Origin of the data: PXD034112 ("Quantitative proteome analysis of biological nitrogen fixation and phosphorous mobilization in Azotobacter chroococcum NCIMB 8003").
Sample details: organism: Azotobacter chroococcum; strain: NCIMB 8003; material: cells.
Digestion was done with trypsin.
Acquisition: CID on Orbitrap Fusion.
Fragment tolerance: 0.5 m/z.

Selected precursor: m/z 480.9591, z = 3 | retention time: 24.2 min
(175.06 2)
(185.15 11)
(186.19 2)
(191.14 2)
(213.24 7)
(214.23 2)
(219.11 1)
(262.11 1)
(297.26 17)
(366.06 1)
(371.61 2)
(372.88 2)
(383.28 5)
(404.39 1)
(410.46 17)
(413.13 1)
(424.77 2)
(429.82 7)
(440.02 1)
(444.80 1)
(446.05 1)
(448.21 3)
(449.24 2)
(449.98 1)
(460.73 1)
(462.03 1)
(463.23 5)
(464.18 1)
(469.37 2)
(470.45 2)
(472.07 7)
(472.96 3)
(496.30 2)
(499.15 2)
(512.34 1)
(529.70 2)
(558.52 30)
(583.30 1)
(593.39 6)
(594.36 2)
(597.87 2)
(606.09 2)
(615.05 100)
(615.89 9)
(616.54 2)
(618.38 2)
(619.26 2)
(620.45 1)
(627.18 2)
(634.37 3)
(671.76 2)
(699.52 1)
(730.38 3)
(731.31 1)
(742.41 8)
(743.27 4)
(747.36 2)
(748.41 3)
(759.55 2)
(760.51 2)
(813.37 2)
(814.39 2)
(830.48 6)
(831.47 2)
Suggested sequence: VILGAEKHPLAHR [0.99]
Modified residues: none
Molecular formula: C65H109N21O16
Calculated mass: 1439.8361 Da
Error: +13.4 ppm
Measured neutral mass: 1439.855 Da
Residues the ladder does not order: V1-I2, G4-E6, L10-H12
Annotated peaks: 175.06 y1, 185.15 a2, 213.24 b2, 297.26 y5^2+, 410.46 y11^3+, 429.82 y7^2+, 496.30 y4, 558.52 y10^2+, 593.39 y5, 594.36 y5 isotope, 615.05 y11^2+, 730.38 y6, 731.31 y6 isotope, 830.48 b8-18, 831.47 b8-18 isotope